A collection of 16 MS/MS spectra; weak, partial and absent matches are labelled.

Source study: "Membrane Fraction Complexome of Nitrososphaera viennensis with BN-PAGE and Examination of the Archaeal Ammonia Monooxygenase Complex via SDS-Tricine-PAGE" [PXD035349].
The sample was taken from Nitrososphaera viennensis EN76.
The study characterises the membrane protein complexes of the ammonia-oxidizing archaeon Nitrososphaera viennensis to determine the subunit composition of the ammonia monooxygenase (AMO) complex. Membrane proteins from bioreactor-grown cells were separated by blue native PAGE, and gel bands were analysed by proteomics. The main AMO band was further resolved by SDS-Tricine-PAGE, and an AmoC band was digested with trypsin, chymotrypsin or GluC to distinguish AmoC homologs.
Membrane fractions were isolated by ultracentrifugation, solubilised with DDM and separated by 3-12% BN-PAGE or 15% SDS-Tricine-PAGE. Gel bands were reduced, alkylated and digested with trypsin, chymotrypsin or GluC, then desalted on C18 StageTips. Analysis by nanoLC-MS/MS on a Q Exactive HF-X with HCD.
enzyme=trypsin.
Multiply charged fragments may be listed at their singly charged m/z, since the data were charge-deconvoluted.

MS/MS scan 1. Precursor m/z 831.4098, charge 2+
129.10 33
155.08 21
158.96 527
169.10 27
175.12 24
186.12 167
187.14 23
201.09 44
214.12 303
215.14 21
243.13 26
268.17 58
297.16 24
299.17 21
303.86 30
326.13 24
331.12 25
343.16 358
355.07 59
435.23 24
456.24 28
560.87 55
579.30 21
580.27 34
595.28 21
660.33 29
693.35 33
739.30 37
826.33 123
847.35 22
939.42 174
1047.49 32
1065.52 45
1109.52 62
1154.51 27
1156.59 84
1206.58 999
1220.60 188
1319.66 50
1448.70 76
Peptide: NVELPGILSGM(diox)AGSER (85%)
Chemical formula: C68H116N20O26S; Theoretical neutral mass: 1660.8090 Da; Backbone bonds with an ion: 8 of 15; Stretches of unproven order: N1-V2, G6-I7, G10-E15
Ions assigned: [(175.12, "y1"), (739.30, "y7"), (826.33, "y8"), (939.42, "y9"), (1109.52, "y11"), (1206.58, "y12"), (1319.66, "y13"), (660.33, "y13++"), (1448.70, "y14"), (214.12, "b2"), (343.16, "b3"), (456.24, "b4"), (326.13, "b3-NH3"), (186.12, "a2"), (155.08, "int(PG)"), (215.14, "int(EL-CO)"), (243.13, "int(EL)"), (268.17, "int(LPG)")]

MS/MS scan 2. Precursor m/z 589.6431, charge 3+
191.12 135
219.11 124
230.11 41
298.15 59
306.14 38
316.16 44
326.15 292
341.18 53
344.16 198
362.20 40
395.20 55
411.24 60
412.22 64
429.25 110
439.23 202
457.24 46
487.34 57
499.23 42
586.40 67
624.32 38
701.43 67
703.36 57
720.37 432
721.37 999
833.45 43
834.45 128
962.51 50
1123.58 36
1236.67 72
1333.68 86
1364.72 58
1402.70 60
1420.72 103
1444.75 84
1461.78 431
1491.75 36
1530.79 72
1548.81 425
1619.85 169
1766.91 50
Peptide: FASPQLGNTQDVALRK with a sodium ion in place of a proton (+21.982 Da); the site is not settled (90%)
Ions assigned: [(487.34, "y4"), (586.40, "y5"), (1123.58, "y10"), (1236.67, "y11"), (1364.72, "y12"), (1461.78, "y13"), (1548.81, "y14"), (1619.85, "y15"), (219.11, "b2"), (306.14, "b3"), (833.45, "y7-H2O"), (1444.75, "y13-NH3"), (1530.79, "y14-H2O"), (191.12, "a2"), (1766.91, "precursor"), (326.15, "int(NTQ-H2O)"), (344.16, "int(NTQ)")]

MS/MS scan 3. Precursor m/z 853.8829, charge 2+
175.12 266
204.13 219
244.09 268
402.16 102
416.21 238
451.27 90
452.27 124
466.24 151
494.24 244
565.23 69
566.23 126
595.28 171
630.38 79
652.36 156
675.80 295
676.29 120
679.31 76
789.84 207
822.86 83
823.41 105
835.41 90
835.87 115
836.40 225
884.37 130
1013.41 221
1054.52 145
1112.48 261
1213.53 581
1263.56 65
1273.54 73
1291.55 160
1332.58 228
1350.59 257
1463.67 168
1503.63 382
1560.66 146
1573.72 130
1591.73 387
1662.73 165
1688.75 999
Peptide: none found

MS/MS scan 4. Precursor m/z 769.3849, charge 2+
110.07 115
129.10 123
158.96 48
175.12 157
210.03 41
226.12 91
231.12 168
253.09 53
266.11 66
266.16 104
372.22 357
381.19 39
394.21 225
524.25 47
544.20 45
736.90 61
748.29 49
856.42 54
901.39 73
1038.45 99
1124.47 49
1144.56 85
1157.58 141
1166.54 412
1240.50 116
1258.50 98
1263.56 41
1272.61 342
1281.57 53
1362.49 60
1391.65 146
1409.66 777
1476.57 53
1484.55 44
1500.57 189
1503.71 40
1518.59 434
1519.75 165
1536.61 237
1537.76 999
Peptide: KHDTTVFSIDPQK and a sodium ion in place of a proton (+21.982 Da), position not fixed by the fragments (90%)
Ions assigned: [(372.22, "y3"), (856.42, "y7"), (1157.58, "y10"), (1272.61, "y11"), (1409.66, "y12"), (266.16, "b2"), (381.19, "b3"), (1166.54, "b10"), (1391.65, "b12"), (129.10, "y1-H2O"), (1537.76, "precursor"), (110.07, "immonium H")]

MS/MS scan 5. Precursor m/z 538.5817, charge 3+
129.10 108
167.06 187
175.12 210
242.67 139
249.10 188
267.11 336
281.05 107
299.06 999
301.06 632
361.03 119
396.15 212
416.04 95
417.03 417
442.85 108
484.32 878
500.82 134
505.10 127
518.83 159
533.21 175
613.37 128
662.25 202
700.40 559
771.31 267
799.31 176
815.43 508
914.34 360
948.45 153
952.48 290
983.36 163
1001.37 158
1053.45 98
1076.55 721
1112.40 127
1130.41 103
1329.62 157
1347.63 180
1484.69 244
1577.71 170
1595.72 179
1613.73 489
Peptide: unknown

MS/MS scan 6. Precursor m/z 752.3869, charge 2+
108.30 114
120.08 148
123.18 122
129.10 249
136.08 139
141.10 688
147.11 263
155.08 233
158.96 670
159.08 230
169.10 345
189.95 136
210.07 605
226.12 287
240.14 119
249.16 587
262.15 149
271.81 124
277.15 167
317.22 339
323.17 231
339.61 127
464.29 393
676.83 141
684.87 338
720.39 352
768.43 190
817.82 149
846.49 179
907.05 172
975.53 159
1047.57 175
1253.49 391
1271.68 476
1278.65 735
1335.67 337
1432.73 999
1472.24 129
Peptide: APGPATDMWIFGLK (45%); else APGPAAEM(ox)WIFGLK (45%)
Ions assigned (first sequence): [(147.11, "y1"), (317.22, "y3"), (464.29, "y4"), (1278.65, "y11"), (1335.67, "y12"), (1432.73, "y13"), (169.10, "b2"), (226.12, "b3"), (323.17, "b4"), (129.10, "y1-H2O"), (141.10, "a2"), (155.08, "int(PG)"), (120.08, "immonium F")]

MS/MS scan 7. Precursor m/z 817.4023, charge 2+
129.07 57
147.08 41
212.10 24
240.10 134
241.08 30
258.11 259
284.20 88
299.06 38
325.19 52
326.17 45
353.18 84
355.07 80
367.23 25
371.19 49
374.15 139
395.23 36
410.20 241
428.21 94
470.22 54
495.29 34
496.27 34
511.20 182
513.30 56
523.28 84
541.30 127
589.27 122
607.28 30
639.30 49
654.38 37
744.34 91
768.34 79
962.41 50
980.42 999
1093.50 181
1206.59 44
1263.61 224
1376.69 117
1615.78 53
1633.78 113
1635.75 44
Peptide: EQIGLIPDEKHHW(diox) (90%)
Chemical formula: C73H108N20O23; Theoretical neutral mass: 1632.7896 Da; Backbone bonds with an ion: 9 of 12; Stretches of unproven order: E1-Q2, P7-D8, H12-W13
Ions assigned: [(374.15, "y2"), (511.20, "y3"), (639.30, "y4"), (768.34, "y5"), (980.42, "y7"), (1093.50, "y8"), (1206.59, "y9"), (1263.61, "y10"), (1376.69, "y11"), (258.11, "b2"), (371.19, "b3"), (428.21, "b4"), (541.30, "b5"), (654.38, "b6"), (962.41, "y7-H2O"), (240.10, "b2-H2O"), (241.08, "b2-NH3"), (353.18, "b3-H2O"), (410.20, "b4-H2O"), (523.28, "b5-H2O"), (513.30, "a5"), (284.20, "int(IGL)"), (470.22, "int(PDEK)"), (607.28, "int(PDEKH)"), (744.34, "int(PDEKHH)")]

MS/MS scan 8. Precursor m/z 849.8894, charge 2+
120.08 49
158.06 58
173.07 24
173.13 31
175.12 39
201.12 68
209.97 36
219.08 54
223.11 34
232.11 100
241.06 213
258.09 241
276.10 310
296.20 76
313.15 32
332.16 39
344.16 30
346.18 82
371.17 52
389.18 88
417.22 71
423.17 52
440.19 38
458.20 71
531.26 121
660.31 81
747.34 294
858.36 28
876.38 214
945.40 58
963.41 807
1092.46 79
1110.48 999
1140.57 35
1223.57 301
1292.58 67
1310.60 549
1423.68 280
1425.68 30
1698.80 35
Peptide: GW(diox)LSLFSESENAGNR (90%)
Chemical formula: C72H107N21O27; Theoretical neutral mass: 1697.7645 Da; Backbone bonds with an ion: 12 of 14; Stretches of unproven order: G1-W2, G13-N14
Ions assigned: [(175.12, "y1"), (346.18, "y3"), (417.22, "y4"), (531.26, "y5"), (660.31, "y6"), (747.34, "y7"), (876.38, "y8"), (963.41, "y9"), (1110.48, "y10"), (1223.57, "y11"), (1310.60, "y12"), (1423.68, "y13"), (276.10, "b2"), (389.18, "b3"), (858.36, "y8-H2O"), (945.40, "y9-H2O"), (1092.46, "y10-H2O"), (1292.58, "y12-H2O"), (258.09, "b2-H2O"), (371.17, "b3-H2O"), (458.20, "b4-H2O"), (173.13, "int(LS-CO)"), (201.12, "int(LS)"), (332.16, "int(W(diox)L)"), (120.08, "immonium F")]

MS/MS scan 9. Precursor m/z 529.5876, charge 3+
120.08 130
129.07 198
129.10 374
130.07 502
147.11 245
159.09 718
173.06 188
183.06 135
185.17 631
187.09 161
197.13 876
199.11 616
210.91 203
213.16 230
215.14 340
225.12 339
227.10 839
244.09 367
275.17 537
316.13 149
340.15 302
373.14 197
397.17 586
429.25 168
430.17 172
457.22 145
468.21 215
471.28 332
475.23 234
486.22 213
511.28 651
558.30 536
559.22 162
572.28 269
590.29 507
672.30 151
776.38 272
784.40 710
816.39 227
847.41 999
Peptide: EIDGAWVPEPW(diox)GAK (30%); else EIDGAW(diox)VPEPWGAK (5%)
The fragments leave the site open.
Ions assigned (first sequence): [(147.11, "y1"), (275.17, "y3"), (590.29, "y5"), (816.39, "y7"), (486.22, "b5"), (672.30, "b6"), (129.10, "y1-H2O"), (475.23, "y4-H2O"), (225.12, "b2-H2O"), (340.15, "b3-H2O"), (397.17, "b4-H2O"), (468.21, "b5-H2O"), (215.14, "a2"), (244.09, "int(DGA)"), (430.17, "int(DGAW)"), (159.09, "immonium W")]

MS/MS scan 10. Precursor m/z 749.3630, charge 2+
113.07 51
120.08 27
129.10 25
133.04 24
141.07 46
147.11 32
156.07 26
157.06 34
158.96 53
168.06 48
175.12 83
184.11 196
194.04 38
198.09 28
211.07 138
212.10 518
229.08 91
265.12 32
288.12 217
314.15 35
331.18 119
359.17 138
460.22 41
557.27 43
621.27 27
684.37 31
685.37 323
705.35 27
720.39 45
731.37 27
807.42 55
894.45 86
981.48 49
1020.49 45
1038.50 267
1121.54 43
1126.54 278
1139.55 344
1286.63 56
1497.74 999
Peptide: (+26)-NAFTGSSSSGTQTVK (85%)
Theoretical neutral mass: 1496.7107 Da; Backbone bonds with an ion: 9 of 14; Stretches of unproven order: S9-V14
Ions assigned: [(147.11, "y1"), (720.39, "y7"), (807.42, "y8"), (894.45, "y9"), (981.48, "y10"), (1038.50, "y11"), (1139.55, "y12"), (1286.63, "y13"), (141.07, "b1"), (212.10, "b2"), (359.17, "b3"), (460.22, "b4"), (129.10, "y1-H2O"), (1020.49, "y11-H2O"), (1121.54, "y12-H2O"), (113.07, "a1"), (184.11, "a2"), (331.18, "a3"), (120.08, "immonium F")]

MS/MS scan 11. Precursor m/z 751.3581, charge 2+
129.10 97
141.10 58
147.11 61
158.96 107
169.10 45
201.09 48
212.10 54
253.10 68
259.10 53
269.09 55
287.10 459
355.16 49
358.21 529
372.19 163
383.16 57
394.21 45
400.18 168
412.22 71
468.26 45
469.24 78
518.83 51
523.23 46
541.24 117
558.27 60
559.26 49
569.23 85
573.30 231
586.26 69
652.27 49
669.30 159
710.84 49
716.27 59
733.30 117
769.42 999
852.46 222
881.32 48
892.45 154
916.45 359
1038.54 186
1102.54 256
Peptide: N(deam)GNLWM(ox)PVSQPNK (70%); else NGN(deam)LWM(ox)PVSQPNK (30%)
The fragments leave the site open.
Ions assigned (first sequence): [(147.11, "y1"), (358.21, "y3"), (573.30, "y5"), (769.42, "y7"), (916.45, "y8"), (1102.54, "y9"), (287.10, "b3"), (400.18, "b4"), (586.26, "b5"), (733.30, "b6"), (129.10, "y1-H2O"), (468.26, "y4-H2O"), (469.24, "y4-NH3"), (852.46, "y8-CH4SO"), (1038.54, "y9-CH4SO"), (269.09, "b3-H2O"), (383.16, "b4-NH3"), (569.23, "b5-NH3"), (669.30, "b6-CH4SO"), (716.27, "b6-NH3"), (259.10, "a3"), (372.19, "a4"), (558.27, "a5"), (212.10, "int(PN)"), (412.22, "int(PVSQ)")]

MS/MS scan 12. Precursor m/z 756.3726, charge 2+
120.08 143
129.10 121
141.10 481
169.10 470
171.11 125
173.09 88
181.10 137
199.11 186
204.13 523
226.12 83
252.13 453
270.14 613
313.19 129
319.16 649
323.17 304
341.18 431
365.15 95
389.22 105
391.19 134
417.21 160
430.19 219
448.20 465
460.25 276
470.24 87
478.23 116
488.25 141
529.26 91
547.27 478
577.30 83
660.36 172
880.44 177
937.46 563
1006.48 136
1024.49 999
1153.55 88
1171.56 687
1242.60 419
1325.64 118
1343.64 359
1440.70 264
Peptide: APTAFSGGYIVEN(deam)GK (99%)
Chemical formula: C68H102N16O23; Theoretical neutral mass: 1510.7304 Da; Backbone bonds with an ion: 12 of 14; Stretches of unproven order: G8-Y9, G14-K15
Ions assigned: [(204.13, "y2"), (319.16, "y3"), (448.20, "y4"), (547.27, "y5"), (660.36, "y6"), (880.44, "y8"), (937.46, "y9"), (1024.49, "y10"), (1171.56, "y11"), (1242.60, "y12"), (1343.64, "y13"), (1440.70, "y14"), (169.10, "b2"), (270.14, "b3"), (341.18, "b4"), (488.25, "b5"), (129.10, "y1-H2O"), (430.19, "y4-H2O"), (529.26, "y5-H2O"), (1006.48, "y10-H2O"), (1153.55, "y11-H2O"), (1325.64, "y13-H2O"), (252.13, "b3-H2O"), (323.17, "b4-H2O"), (470.24, "b5-H2O"), (141.10, "a2"), (313.19, "a4"), (460.25, "a5"), (171.11, "int(PT-CO)"), (173.09, "int(TA)"), (181.10, "int(PT-H2O)"), (199.11, "int(PT)"), (365.15, "int(SGGY)"), (417.21, "int(PTAF)"), (120.08, "immonium F")]

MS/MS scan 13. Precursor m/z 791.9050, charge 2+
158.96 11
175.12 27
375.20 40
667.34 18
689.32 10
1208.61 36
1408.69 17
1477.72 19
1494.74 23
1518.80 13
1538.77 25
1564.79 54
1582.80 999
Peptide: KTALTIVGSAEDAER + a sodium ion in place of a proton (+21.982 Da) (site open) (40%)
Ions assigned: [(175.12, "y1"), (375.20, "y3"), (1208.61, "b12"), (1408.69, "b14"), (1582.80, "precursor")]

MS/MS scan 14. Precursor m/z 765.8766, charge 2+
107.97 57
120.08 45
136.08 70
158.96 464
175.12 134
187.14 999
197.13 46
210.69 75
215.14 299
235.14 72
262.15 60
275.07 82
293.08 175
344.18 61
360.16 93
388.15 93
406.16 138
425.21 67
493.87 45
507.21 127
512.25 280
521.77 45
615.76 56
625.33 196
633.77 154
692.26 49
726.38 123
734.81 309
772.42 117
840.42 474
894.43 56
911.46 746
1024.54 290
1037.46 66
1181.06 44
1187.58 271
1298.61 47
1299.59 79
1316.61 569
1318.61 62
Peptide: TIEM(diox)LANTISYSR (90%)
Chemical formula: C64H107N17O24S; Theoretical neutral mass: 1529.7396 Da; Backbone bonds with an ion: 11 of 12; Stretches of unproven order: T1-I2
Ions assigned: [(175.12, "y1"), (262.15, "y2"), (425.21, "y3"), (512.25, "y4"), (625.33, "y5"), (726.38, "y6"), (840.42, "y7"), (911.46, "y8"), (1024.54, "y9"), (1187.58, "y10"), (1316.61, "y11"), (215.14, "b2"), (344.18, "b3"), (507.21, "b4"), (894.43, "y8-NH3"), (1298.61, "y11-H2O"), (1299.59, "y11-NH3"), (197.13, "b2-H2O"), (187.14, "a2"), (275.07, "int(EM(diox)-H2O)"), (293.08, "int(EM(diox))"), (388.15, "int(IEM(diox)-H2O)"), (406.16, "int(IEM(diox))"), (136.08, "immonium Y")]

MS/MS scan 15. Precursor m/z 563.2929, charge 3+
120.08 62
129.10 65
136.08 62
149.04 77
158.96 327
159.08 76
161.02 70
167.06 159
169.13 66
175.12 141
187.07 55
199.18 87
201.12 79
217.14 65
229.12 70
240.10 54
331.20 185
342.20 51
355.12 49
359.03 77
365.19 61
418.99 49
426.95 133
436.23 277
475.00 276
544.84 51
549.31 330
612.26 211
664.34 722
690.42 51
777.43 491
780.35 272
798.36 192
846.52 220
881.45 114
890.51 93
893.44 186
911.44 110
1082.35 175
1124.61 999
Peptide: EQDKEPAILDLAW(kyn)R (90%)
Chemical formula: C74H118N20O25; Theoretical neutral mass: 1686.8577 Da; Backbone bonds with an ion: 7 of 13; Stretches of unproven order: E1-A7
Ions assigned: [(175.12, "y1"), (365.19, "y2"), (436.23, "y3"), (549.31, "y4"), (664.34, "y5"), (777.43, "y6"), (890.51, "y7"), (798.36, "b7"), (911.44, "b8"), (240.10, "b2-H2O"), (355.12, "b3-H2O"), (612.26, "b5-H2O"), (780.35, "b7-H2O"), (893.44, "b8-H2O"), (201.12, "int(LD-CO)"), (229.12, "int(LD)"), (342.20, "int(ILD)")]

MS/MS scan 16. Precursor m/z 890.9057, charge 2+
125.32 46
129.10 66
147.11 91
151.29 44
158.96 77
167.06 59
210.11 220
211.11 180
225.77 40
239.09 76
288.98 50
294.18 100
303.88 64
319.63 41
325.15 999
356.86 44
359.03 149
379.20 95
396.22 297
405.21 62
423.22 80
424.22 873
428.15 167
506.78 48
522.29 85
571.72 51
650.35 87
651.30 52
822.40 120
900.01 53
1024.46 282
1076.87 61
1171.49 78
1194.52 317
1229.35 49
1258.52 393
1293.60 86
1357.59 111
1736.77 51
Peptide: IN(-nh3)NVVSM(ox)SDGDQVEFK (65%); else INN(-nh3)VVSM(ox)SDGDQVEFK (10%)
The fragments leave the site open.
Ions assigned (first sequence): [(147.11, "y1"), (294.18, "y2"), (423.22, "y3"), (522.29, "y4"), (650.35, "y5"), (822.40, "y7"), (1024.46, "y9"), (1171.49, "y10"), (1258.52, "y11"), (1357.59, "y12"), (211.11, "b2"), (325.15, "b3"), (424.22, "b4"), (129.10, "y1-H2O"), (405.21, "y3-H2O"), (1194.52, "y11-CH4SO"), (1293.60, "y12-CH4SO"), (396.22, "a4")]